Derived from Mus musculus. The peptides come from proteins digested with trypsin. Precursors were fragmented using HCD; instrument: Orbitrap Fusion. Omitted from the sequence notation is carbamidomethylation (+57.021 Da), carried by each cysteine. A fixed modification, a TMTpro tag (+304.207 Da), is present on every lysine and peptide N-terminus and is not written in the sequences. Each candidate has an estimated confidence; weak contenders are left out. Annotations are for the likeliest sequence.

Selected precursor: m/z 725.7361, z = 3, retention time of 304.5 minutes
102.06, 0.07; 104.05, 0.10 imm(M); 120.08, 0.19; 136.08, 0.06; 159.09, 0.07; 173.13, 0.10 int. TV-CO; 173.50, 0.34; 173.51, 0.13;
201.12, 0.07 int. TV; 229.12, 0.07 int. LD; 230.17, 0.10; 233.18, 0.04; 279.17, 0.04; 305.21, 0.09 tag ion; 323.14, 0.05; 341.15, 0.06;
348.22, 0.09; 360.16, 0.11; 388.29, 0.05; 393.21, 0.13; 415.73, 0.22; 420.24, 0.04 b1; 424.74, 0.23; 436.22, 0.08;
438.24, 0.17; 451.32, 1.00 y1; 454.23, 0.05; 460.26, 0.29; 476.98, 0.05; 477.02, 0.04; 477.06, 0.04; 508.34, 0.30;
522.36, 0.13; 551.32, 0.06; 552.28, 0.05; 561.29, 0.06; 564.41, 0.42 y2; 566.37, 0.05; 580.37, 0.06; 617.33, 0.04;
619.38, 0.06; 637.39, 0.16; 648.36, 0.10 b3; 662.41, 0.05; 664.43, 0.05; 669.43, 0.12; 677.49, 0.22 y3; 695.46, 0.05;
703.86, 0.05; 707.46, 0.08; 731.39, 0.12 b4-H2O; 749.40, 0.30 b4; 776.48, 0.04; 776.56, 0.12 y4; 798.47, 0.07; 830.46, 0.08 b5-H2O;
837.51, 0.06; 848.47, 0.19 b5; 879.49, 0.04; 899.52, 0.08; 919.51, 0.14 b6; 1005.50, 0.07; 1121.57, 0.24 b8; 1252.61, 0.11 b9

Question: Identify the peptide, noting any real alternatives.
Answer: DLDTVASDMM(ox)VLLK
Posterior probability: 0.85
Not ruled out: DLDTVASDM(ox)MVLLK [0.10]
These differ only in where the modification sits.

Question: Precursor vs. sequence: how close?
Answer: The m/z should be 725.7347 in theory, so the error is +1.9 ppm.

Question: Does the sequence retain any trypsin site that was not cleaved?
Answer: No, none.

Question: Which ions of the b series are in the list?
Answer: b1, b3, b4, b5, b6, b8 and b9.